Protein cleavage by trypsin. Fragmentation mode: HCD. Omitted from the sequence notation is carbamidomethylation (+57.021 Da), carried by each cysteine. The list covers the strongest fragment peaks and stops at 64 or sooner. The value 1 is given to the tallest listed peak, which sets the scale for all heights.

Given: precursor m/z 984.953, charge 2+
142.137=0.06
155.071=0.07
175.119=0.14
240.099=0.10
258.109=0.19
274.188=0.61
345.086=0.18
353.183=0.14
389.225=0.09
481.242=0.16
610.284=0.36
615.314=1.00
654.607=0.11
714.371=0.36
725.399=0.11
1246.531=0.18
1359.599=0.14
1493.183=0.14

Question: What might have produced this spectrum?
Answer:
1) (-17.03)-QIQQELEQCDVPEDVR (confident, 99%)

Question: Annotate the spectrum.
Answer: y1+ 175.119, y2+ 274.188, y5+ 615.314, y6+ 714.371, y10+ 1246.531, y11+ 1359.599, b3+ 353.183, b4+ 481.242, b5+ 610.284, int QE-H2O 240.099, int QE 258.109